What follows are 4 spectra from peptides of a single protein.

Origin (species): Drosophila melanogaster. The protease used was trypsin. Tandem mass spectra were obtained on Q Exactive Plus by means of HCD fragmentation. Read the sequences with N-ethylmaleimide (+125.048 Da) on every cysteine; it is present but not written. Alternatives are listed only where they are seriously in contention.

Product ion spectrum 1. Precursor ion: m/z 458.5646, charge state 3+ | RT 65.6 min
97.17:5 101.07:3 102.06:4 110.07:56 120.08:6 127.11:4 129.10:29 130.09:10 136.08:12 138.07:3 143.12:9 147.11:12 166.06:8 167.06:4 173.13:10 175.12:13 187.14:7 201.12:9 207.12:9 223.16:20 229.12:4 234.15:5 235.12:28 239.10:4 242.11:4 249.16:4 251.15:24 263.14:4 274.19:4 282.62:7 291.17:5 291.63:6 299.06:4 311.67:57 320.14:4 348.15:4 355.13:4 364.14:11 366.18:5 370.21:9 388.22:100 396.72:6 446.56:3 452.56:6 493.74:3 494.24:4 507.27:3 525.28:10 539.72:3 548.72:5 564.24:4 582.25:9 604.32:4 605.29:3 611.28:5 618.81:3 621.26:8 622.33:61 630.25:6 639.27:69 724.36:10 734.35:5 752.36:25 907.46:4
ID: HLDTDGLPHPGSK
How sure: 99%
Fragment assignments: y4 (388.22), b6 (639.27), y6 (622.33), y6^2+ (311.67), immonium H (110.07), y1-H2O (129.10), internal PH (235.12), b7 (752.36), b2 (251.15), a2 (223.16), y1 (147.11), a7 (724.36), y5 (525.28), y1-NH3 (130.09), internal LD-CO (201.12), b5 (582.25), internal PH-CO (207.12), y4-H2O (370.21), b6-H2O (621.26), b5-H2O^2+ (282.62), y8^2+ (396.72), parent-H2O^3+ (452.56), b5^2+ (291.63), y2 (234.15), b3 (366.18), a6 (611.28), y3 (291.17), b7-H2O (734.35), internal LD (229.12), b5-H2O (564.24), y5^2+ (263.14), y6-H2O (604.32), internal PGS (242.11), b6^2+ (320.14), y9 (907.46), b12-H2O^2+ (605.29), y12^2+ (618.81), b9^2+ (493.74), y5-H2O (507.27)

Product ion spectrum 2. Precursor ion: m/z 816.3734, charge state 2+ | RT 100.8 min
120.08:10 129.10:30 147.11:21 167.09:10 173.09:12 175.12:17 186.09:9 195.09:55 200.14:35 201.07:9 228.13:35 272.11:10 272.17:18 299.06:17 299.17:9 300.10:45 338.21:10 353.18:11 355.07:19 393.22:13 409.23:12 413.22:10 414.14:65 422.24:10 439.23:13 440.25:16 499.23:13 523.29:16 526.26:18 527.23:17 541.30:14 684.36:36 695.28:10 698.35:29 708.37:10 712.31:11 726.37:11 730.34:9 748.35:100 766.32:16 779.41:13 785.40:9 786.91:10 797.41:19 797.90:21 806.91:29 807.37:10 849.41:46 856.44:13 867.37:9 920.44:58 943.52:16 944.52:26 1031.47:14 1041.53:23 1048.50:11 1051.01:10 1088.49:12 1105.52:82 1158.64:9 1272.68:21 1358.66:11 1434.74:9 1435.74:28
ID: ACNLGQATPEEM[+15.9949]VK
How sure: 99%
Fragment assignments: y6 (748.35), y10 (1105.52), b3 (414.14), y8 (920.44), y7 (849.41), b2 (300.10), y6-CH4SO (684.36), internal NL (228.13), internal NL-CO (200.14), y1-H2O (129.10), y10-CH4SO (1041.53), y1 (147.11), b4 (527.23), b7-NH3 (766.32), y9-NH3 (1031.47), a4 (499.23), y8-CH4SO (856.44), y3 (393.22), internal AT (173.09), y10-NH3 (1088.49), y9 (1048.50), b6 (712.31), b6-NH3 (695.28), parent-H2O^2+ (807.37), a2 (272.11), internal NLGQ (413.22), b8-NH3 (867.37), y6-H2O (730.34), y7-CH4SO (785.40), internal LGQ (299.17), internal GQ (186.09)

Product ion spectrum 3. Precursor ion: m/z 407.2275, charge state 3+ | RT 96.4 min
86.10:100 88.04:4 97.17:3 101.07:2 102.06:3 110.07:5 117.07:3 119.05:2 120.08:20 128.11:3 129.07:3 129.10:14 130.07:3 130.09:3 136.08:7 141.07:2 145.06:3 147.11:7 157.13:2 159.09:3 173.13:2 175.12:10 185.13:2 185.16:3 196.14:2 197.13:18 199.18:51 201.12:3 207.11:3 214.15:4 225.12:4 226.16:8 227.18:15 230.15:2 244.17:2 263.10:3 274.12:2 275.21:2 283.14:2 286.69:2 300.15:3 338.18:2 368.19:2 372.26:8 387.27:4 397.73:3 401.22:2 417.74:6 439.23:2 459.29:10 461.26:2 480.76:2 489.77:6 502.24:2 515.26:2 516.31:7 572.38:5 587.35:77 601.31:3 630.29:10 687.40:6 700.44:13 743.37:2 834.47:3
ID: QLGSFDLSPKK
How sure: 99%
Fragment assignments: immonium L/I (86.10), immonium F (120.08), y1-H2O (129.10), y4 (459.29), b6-H2O (630.29), internal PK (226.16), y3 (372.26), y1 (147.11), y6 (687.40), y9^2+ (489.77), y7^2+ (417.74), y5 (572.38), immonium D (88.04), b2-NH3 (225.12), a2 (214.15), internal GS-CO (117.07), internal FD (263.10), internal LS (201.12), y1-NH3 (130.09), internal GS (145.06), y7 (834.47), y5^2+ (286.69), y8^2+ (461.26), b5-H2O (515.26), y2 (275.21), parent-H2O^3+ (401.22), internal LS-CO (173.13), y9-H2O^2+ (480.76), b4-H2O (368.19), a1 (101.07), b7-H2O (743.37), y4^2+ (230.15)

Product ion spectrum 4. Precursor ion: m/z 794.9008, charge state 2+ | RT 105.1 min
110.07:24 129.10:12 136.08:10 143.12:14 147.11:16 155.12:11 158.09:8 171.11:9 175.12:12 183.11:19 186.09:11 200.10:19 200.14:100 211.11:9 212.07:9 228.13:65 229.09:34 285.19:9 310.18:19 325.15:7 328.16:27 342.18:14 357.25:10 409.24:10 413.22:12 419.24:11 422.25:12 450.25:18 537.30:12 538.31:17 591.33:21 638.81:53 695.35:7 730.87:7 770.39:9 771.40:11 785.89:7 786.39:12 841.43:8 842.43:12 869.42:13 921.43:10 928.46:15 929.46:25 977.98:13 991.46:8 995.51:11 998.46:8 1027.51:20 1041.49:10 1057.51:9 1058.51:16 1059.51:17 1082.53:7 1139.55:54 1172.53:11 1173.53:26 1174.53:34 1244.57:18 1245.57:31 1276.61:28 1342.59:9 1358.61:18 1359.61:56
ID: GAAIHGNVYDATPFR
How sure: 99%
Fragment assignments: y10 (1139.55), y11^2+ (638.81), y11 (1276.61), immonium H (110.07), y5 (591.33), b3 (200.10), b5 (450.25), y7 (869.42), a5 (422.25), y1 (175.12), parent-NH3^2+ (786.39), y3 (419.24), immonium Y (136.08), b10 (998.46), y1-NH3 (158.09), parent-H2O^2+ (785.89), y13^2+ (730.87), y9 (1082.53), y12^2+ (695.35)

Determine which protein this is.
DNA-directed RNA polymerase I subunit RPA2 (Polr1B, P20028).

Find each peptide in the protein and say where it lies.
ACNLGQATPEEMVK (144-157), HLDTDGLPHPGSK (798-810), QLGSFDLSPKK (846-856), GAAIHGNVYDATPFR (928-942).

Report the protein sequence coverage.
Of the 1129 residues in the protein, the peptides cover 53, or 5%.